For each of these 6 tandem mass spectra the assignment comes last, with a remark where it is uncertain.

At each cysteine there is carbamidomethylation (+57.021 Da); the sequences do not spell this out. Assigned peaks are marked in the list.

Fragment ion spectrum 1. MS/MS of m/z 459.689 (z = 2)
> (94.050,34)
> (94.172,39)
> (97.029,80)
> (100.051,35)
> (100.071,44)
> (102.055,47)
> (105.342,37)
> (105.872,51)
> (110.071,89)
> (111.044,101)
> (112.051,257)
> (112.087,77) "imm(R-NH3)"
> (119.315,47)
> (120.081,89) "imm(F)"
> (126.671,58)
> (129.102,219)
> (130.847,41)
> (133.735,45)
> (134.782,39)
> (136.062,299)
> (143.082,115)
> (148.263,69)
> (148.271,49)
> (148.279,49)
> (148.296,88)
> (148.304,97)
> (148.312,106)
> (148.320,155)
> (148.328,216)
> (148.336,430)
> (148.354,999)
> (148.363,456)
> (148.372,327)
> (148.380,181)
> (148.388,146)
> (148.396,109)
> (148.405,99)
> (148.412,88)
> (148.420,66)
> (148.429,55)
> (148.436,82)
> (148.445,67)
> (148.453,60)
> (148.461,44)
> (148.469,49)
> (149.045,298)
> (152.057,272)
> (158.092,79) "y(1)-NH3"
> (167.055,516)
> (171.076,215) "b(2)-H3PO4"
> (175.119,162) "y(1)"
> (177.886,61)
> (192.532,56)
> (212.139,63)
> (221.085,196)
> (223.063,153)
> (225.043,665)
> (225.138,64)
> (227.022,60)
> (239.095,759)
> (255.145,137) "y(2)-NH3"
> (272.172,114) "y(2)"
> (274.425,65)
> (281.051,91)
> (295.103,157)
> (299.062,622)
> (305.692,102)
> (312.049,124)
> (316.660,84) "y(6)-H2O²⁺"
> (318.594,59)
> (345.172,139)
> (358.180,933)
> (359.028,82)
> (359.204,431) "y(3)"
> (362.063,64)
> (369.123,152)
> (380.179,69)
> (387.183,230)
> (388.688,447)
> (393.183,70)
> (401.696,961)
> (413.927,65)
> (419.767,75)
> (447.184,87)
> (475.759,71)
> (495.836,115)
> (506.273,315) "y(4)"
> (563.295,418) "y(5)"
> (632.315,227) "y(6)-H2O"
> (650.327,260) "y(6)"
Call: S(ph)TSGFSPR (moderate, 65%); else ST(ph)SGFSPR (very weak, 30%)
The fragments leave the site open.

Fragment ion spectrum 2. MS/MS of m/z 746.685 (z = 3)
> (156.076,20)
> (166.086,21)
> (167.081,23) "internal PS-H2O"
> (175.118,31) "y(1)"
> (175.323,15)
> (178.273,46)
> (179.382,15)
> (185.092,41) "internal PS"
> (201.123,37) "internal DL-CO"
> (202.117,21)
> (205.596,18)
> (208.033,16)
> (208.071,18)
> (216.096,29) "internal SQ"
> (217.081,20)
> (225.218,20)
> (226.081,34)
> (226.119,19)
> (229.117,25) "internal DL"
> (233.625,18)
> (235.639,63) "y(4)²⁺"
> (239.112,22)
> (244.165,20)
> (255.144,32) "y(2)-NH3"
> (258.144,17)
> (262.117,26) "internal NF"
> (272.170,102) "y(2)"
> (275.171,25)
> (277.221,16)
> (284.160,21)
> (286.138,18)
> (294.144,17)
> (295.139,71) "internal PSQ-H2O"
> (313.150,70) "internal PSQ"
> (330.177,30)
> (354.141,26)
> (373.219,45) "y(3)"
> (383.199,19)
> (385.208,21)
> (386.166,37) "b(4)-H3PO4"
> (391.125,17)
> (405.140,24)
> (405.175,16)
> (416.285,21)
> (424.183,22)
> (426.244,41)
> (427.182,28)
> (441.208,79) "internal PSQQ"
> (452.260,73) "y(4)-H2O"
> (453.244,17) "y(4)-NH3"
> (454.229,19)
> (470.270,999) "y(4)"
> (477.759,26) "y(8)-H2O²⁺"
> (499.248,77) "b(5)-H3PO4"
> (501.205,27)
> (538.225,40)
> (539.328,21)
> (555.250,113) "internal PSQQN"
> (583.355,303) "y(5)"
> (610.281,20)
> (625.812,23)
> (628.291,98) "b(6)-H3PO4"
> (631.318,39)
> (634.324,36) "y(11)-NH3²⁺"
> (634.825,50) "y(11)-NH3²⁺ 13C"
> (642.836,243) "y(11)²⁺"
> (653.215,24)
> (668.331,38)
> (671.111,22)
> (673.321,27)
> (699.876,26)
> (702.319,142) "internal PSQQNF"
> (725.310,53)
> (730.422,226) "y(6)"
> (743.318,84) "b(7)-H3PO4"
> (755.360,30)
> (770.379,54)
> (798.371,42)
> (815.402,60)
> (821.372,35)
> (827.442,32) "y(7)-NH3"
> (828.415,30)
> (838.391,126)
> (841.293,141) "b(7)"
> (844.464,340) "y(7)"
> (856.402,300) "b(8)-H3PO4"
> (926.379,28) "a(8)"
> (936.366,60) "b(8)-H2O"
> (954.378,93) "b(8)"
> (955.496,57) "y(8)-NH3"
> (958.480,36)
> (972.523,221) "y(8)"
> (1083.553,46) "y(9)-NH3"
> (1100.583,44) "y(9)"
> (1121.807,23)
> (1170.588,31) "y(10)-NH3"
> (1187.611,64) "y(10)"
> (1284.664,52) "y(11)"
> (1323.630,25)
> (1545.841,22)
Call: TSQS(ph)LEDLPSQQNFIPTPR (weak, 55%); else TS(ph)QSLEDLPSQQNFIPTPR (very weak, 25%); else T(ph)SQSLEDLPSQQNFIPTPR (very weak, 15%)
The fragments leave the site open.

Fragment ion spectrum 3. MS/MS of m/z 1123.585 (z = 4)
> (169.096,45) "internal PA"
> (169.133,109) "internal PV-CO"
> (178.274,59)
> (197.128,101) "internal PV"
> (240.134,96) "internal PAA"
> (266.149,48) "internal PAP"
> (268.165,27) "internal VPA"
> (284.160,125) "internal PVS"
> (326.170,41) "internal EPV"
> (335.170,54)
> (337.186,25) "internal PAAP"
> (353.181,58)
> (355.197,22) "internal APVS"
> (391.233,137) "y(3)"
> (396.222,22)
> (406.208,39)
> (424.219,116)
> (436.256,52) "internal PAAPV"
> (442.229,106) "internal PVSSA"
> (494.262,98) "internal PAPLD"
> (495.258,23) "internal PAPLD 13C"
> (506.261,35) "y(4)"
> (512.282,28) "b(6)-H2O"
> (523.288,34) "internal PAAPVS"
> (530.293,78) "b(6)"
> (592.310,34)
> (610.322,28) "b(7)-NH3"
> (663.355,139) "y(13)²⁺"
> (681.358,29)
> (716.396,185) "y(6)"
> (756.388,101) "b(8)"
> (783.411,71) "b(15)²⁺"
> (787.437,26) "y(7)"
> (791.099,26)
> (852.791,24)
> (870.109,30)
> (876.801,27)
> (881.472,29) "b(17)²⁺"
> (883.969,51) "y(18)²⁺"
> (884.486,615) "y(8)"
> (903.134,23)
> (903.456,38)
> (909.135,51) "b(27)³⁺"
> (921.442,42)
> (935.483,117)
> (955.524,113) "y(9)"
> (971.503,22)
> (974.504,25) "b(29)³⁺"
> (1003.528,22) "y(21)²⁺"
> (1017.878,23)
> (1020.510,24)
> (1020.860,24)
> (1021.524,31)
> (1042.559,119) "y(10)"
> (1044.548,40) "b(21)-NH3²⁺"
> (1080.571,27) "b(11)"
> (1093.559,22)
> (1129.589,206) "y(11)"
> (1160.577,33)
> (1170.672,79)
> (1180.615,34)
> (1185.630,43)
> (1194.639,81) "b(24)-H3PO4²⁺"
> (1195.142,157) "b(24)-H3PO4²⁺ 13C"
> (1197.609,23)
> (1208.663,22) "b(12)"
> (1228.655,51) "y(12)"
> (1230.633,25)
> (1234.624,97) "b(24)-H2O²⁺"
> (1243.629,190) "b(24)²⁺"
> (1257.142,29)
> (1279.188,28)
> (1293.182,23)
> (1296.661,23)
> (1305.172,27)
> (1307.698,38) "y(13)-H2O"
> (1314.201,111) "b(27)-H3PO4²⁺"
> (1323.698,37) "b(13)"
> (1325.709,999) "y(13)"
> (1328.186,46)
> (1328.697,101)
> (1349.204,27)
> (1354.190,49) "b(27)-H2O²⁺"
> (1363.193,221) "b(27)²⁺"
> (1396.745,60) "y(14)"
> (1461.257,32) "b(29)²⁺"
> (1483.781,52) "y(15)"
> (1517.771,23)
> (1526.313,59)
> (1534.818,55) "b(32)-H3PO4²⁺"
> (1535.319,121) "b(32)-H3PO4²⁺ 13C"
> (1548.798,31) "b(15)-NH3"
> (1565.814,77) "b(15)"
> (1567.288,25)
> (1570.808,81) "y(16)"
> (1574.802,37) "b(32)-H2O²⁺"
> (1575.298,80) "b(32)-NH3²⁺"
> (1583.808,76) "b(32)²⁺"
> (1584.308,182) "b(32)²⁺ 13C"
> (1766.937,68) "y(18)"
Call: KAAASTPEPNLKDLEPVKTGGT(ph)TVPAAPVSSAPVSSAPAPLDPFK (weak, 40%); else KAAASTPEPNLKDLEPVKT(ph)GGTTVPAAPVSSAPVSSAPAPLDPFK (very weak, 35%); else KAAASTPEPNLKDLEPVKTGGTT(ph)VPAAPVSSAPVSSAPAPLDPFK (very weak, 20%)
The fragments leave the site open.

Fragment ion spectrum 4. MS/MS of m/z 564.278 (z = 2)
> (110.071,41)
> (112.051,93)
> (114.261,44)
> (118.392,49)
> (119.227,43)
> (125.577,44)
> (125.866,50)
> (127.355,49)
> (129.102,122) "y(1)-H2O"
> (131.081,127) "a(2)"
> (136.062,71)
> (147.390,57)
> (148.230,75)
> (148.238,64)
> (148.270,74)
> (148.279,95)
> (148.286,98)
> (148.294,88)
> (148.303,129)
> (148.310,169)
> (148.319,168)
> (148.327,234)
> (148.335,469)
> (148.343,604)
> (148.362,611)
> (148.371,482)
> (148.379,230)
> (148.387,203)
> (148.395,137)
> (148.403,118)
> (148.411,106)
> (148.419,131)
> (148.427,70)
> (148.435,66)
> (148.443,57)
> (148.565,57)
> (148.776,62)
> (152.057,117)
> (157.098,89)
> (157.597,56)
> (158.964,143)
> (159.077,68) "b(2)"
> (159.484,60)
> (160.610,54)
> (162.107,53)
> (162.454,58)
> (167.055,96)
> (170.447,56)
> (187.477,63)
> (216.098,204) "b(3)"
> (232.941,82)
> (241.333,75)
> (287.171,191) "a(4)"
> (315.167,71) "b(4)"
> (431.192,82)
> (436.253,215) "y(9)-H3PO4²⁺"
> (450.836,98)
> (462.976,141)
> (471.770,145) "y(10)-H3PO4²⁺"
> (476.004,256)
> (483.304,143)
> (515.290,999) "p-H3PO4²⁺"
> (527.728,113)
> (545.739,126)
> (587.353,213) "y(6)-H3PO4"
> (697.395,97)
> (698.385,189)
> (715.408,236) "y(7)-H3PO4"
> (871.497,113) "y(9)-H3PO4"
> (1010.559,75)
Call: SAGVQGSKVS(ph)K (strong, 90%); else SAGVQGS(ph)KVSK (very weak, 10%)
The fragments leave the site open.
Calculated monoisotopic mass: 1126.5384 Da

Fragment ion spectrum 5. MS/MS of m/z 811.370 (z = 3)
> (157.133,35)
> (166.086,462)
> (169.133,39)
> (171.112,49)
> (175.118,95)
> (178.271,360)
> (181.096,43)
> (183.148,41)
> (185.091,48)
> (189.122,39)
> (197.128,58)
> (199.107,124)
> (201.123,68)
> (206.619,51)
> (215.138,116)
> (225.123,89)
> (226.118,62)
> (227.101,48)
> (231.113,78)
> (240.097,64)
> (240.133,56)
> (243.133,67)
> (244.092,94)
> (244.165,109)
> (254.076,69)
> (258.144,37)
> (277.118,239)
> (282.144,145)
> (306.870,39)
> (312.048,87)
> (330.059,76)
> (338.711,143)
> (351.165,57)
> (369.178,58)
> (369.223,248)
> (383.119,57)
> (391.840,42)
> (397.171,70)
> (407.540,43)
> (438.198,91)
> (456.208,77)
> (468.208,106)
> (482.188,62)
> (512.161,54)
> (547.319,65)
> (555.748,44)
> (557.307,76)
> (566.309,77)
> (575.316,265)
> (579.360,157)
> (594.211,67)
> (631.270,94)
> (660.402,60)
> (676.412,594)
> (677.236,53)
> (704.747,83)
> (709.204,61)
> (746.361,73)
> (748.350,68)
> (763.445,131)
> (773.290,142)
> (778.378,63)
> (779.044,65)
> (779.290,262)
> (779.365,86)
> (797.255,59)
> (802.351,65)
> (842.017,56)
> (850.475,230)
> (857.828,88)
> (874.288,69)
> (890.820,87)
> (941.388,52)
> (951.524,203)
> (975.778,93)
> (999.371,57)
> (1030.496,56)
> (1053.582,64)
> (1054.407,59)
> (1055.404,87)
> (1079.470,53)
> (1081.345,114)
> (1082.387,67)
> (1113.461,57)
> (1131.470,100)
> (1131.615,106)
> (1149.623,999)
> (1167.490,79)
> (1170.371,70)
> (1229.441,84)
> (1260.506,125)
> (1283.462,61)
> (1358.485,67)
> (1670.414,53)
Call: not identified

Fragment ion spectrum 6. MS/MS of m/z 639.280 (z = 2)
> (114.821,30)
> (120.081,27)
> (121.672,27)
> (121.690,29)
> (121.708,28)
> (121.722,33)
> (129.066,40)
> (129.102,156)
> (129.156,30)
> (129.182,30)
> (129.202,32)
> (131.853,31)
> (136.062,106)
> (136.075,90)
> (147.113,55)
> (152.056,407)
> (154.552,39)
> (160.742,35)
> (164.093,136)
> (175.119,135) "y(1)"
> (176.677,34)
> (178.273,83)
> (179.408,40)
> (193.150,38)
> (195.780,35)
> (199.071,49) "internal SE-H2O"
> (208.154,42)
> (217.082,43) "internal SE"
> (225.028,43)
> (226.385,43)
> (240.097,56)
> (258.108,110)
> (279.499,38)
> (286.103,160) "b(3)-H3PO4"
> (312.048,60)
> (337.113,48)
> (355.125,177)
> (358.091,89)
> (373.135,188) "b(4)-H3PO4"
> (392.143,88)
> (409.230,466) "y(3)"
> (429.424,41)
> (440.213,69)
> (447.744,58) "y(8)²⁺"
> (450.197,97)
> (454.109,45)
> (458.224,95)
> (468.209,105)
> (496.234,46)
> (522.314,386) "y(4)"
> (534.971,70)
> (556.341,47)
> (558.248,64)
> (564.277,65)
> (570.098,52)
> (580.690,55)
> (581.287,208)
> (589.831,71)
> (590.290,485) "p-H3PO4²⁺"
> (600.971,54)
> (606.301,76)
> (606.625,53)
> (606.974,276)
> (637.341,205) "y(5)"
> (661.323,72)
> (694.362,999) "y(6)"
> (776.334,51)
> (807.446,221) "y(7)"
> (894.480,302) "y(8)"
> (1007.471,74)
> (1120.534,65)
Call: S(ph)SESIGDLPHR (moderate, 75%); else SS(ph)ESIGDLPHR (very weak, 20%)
The fragments leave the site open.

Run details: Organisms in this study: Saccharomyces cerevisiae and Homo sapiens. Analysis was carried out on Orbitrap Fusion Lumos.